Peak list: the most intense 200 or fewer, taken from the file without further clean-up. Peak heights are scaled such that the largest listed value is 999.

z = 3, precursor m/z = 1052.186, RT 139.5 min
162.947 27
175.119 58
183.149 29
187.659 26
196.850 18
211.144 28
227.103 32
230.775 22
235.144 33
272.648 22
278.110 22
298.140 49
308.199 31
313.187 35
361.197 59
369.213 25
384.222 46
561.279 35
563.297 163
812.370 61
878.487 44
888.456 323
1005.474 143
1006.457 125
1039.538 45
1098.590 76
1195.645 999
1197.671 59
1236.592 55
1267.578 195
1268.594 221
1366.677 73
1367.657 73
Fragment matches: 175.119 [y1 +R] | 361.197 [y2 +W] | 561.279 [y4 +AE] | 1005.474 [y8] | 1267.578 [y10 +YV] | 1366.677 [y11 +V] | 313.187 [b3 +VVN] | 384.222 [b4 +A] | 878.487 [b8] | 298.140 [internal-PEA]
Candidate: VVNAPIFHVNADDPEAVVYVC(cam)NVAAEWR [strong]
Molecular formula: C142H212N38O42S; Theoretical neutral mass: 3153.5342 Da; Bonds covered: 9 of 27; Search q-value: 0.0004; Neutral mass: 3153.536 Da

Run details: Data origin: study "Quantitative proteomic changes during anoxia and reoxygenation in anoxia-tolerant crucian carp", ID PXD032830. Recorded for this sample: organism: Carassius carassius. Digest: trypsin. Run on Q Exactive.